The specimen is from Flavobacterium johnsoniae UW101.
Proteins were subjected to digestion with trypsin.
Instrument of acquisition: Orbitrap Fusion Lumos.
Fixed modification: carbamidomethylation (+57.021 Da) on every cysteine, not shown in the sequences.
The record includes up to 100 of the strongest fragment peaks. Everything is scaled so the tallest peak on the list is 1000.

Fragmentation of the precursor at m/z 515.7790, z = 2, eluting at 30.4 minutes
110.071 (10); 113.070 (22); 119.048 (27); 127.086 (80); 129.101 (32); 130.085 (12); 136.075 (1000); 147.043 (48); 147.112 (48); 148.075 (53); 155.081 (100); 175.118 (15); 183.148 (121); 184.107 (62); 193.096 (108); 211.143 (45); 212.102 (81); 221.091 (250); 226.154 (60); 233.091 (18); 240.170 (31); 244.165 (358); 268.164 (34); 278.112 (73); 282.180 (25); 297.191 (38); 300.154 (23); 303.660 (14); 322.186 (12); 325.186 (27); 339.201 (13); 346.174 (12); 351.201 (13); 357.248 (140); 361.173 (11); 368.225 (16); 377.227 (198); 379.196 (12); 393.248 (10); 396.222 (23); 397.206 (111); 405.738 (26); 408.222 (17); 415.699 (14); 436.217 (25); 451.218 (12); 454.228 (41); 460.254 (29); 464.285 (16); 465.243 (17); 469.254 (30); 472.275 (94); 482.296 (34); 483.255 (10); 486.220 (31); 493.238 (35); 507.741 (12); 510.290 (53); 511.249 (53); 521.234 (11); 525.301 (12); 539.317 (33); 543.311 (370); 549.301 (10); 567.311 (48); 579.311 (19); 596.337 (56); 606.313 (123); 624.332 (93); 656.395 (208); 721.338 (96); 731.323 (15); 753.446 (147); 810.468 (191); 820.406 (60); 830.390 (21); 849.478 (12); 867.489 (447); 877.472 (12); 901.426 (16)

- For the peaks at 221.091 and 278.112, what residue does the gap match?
  The two peaks differ by 57.021; this matches glycine (G), residue mass 57.021.

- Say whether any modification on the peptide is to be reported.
  Negative.

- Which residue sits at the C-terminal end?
  Lysine, written K.

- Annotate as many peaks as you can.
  [(147.112, "y1"), (244.165, "y2"), (357.248, "y3"), (472.275, "y4"), (543.311, "y5"), (656.395, "y6"), (753.446, "y7"), (377.227, "y7++"), (810.468, "y8"), (405.738, "y8++"), (867.489, "y9"), (221.091, "b2"), (278.112, "b3"), (129.101, "y1-H2O"), (130.085, "y1-NH3"), (226.154, "y2-H2O"), (525.301, "y5-H2O"), (368.225, "y7-H2O++"), (849.478, "y9-H2O"), (193.096, "a2"), (127.086, "int(GP-CO)"), (155.081, "int(GP)"), (183.148, "int(PI-CO)"), (211.143, "int(PI)"), (212.102, "int(GGP)"), (268.164, "int(GPI)"), (282.180, "int(PIA)"), (300.154, "int(IAD)"), (325.186, "int(GGPI)"), (339.201, "int(GPIA)"), (397.206, "int(PIAD)"), (510.290, "int(PIADL)"), (136.075, "imm. Y")]

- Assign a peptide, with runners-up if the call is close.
  YGGPIADLPK, almost certain

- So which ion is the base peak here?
  At m/z 136.075 the ion is imm. Y, which denotes the immonium ion of tyrosine.